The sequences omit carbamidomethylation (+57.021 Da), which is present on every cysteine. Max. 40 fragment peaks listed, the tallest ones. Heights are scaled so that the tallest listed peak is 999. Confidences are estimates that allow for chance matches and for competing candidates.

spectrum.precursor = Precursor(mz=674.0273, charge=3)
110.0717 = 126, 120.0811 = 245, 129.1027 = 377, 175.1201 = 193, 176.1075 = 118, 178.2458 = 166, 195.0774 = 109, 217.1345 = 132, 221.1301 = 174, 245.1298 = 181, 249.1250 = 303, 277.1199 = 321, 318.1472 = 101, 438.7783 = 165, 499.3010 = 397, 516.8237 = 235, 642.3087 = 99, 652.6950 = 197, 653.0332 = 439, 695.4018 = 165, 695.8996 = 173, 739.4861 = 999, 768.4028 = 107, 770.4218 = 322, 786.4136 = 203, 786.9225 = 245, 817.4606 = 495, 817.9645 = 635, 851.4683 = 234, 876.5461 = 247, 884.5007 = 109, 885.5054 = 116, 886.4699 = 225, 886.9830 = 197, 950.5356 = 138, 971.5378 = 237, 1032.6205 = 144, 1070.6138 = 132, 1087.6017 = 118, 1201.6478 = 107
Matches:
1. [Gln->pyro-Glu]-QM[Oxidation]KPFIEDGVHPQLLIR, strong, 90%
Chemical formula: C92H146N24O25S
Mass error: -0.5 ppm
Bonds covered: 6 of 16
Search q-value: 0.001
Protein's organism: Caenorhabditis elegans
Neutral mass: 2019.060 Da
Stretches of unproven order: Q1-K3, P4-F5, I6-D8, G9-V10, P12-I16
Peak identities: 110.0717 immonium H, 120.0811 immonium F, 175.1201 y1, 195.0774 b2-CH4SO, 438.7783 y7^2, 516.8237 y9^2, 652.6950 parent-CH4SO^3, 653.0332 parent-CH4SO^3 isotope, 695.4018 y12^2, 695.8996 y12^2 isotope, 739.4861 y6, 817.4606 y14^2, 817.9645 y14^2 isotope, 876.5461 y7

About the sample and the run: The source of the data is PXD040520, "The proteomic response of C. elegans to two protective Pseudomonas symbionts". organism=Caenorhabditis elegans. Recorded for this sample: material: whole body; genotype: wild type; treatment: Pseudomonas lurida MYb11; time: 12 h post L4 (young adult); medium: peptone-free medium plates. The protein sample was treated with trypsin for digestion. Instrument: Orbitrap Fusion Lumos; fragmentation: HCD.